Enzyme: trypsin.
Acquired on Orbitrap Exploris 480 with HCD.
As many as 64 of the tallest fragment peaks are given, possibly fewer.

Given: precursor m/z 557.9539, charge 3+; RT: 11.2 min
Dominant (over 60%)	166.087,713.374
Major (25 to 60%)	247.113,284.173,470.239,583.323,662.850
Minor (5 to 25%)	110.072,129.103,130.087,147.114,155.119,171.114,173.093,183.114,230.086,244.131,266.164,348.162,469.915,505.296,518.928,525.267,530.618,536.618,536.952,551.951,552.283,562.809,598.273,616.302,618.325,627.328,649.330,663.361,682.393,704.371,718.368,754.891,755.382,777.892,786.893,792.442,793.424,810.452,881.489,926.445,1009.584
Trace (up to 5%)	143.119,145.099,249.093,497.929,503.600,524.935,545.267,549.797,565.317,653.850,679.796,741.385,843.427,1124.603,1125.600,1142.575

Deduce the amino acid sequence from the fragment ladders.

Neutral mass 1670.840 Da (precursor m/z 557.9539, 3+).

With water plus a proton (19.018) as the starting point, the y ladder from the C-terminus reads:
y1 147.114: +128.096 = K
y2 284.173: +137.059 = H
y? 470.239: +186.066 = possibly W, or A + D, or E + G (order not shown)
y? 583.323: +113.084 = L/I
y? 682.393: +99.070 = V
y? 810.452: +128.059 = Q
y? 881.489: +71.037 = A
y? 1009.584: +128.095 = K
y? 1124.603: +115.019 = D
MH+ exceeds the last y ion by 547.24, corresponding to an unassigned stretch

We read the b series from the N-terminus, starting from a proton (1.007):
b2 247.113: +246.106 = possibly M(+15.99) + V (order not shown)
b3 348.162: +101.049 = T

The complement of y 1124.603 lies 200.09 from b 348.162: possibly A + E (order not shown)

What the steps support is [246.106]T[200.09]DKAQVL[186.066]HK; they leave the rest open. L = Leu or Ile.

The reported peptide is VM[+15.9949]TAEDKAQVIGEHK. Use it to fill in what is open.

246.106: VM[+15.9949], 246.104 by calculation
200.09: AE, 200.080 by calculation
186.066: GE, 186.064 by calculation
Total: 1670.830 Da calculated, 1670.840 Da from the precursor.

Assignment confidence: 99%
Annotated peaks:
m/z 110.072: Imm-H
m/z 129.103: y1-H2O
m/z 130.087: y1-NH3
m/z 143.119: int. IG-CO
m/z 145.099: int. TA-CO
m/z 147.114: y1
m/z 171.114: int. IG
m/z 173.093: int. TA
m/z 183.114: b2-CH4SO
m/z 244.131: int. DK
m/z 247.113: b2
m/z 249.093: int. M[+15.9949]T
m/z 266.164: y2-H2O
m/z 284.173: y2
m/z 348.162: b3
m/z 470.239: y4
m/z 505.296: y9²⁺
m/z 524.935: y14³⁺
m/z 525.267: y14³⁺ isotope
m/z 536.618: prec-CH4SO³⁺
m/z 536.952: prec-CH4SO³⁺ isotope
m/z 545.267: b10²⁺
m/z 551.951: prec-H2O³⁺
m/z 552.283: prec-NH3³⁺
m/z 562.809: y10²⁺
m/z 565.317: y5-H2O
m/z 583.323: y5
m/z 618.325: y11-H2O²⁺
m/z 627.328: y11²⁺
m/z 653.850: y12-H2O²⁺
m/z 662.850: y12²⁺
m/z 682.393: y6
m/z 704.371: y13-H2O²⁺
m/z 713.374: y13²⁺
m/z 754.891: y14-CH4SO²⁺
m/z 777.892: y14-H2O²⁺
m/z 786.893: y14²⁺
m/z 792.442: y7-H2O
m/z 793.424: y7-NH3
m/z 810.452: y7
m/z 881.489: y8
m/z 1009.584: y9
m/z 1124.603: y10
m/z 1125.600: y10 isotope